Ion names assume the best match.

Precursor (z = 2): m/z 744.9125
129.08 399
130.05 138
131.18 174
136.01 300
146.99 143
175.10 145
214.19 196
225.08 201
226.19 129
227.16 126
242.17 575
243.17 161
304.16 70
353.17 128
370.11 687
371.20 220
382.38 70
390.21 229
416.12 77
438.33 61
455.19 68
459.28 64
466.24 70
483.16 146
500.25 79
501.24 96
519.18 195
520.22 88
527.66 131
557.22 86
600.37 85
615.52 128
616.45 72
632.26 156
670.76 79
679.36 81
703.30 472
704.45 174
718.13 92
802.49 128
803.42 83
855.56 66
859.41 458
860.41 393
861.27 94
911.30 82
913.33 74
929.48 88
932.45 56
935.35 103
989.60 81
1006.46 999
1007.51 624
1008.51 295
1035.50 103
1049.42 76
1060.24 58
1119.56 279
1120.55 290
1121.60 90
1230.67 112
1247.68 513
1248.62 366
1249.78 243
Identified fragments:
y1 +R	175.10
y3 +SQ	390.21
y4 +E	519.18
y5 +L	632.26
y6 +A	703.30
y7 +V	802.49
y8 +G	859.41
y9 +F	1006.46
y10 +L	1119.56
y11 +Q	1247.68
b2 +IQ	242.17
b3 +Q	370.11
b4 +L	483.16
y4-H2O	501.24
y11-NH3	1230.67
b2-NH3	225.08
b3-NH3	353.17
b4-NH3	466.24
a2	214.19
a4	455.19
b3 iso1	371.20
y4 iso1	520.22
y6 iso1	704.45
y7 iso1	803.42
y9 iso1	1007.51
y11 iso1	1248.62
Possible identities:
1. IQQLFGVALESQR 0.99
Modified residues: none
Formula: C66H109N19O20
Precursor mass error: +0.6 ppm
Intensity explained: 60%
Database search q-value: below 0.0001
Precursor neutral mass: 1487.810 Da
Order not fixed by the main ion series: I1-Q2, S11-Q12

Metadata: Origin (species): Xenopus laevis. Sample conditions: material: egg extract; extract: biotinylated H3.3 N-terminal tail peptide pull-down, streptavidin beads. The proteins underwent trypsin digestion. The spectra come from Orbitrap Fusion, and fragmentation was by HCD. Low-resolution MS/MS; allow 0.5 m/z on fragment masses.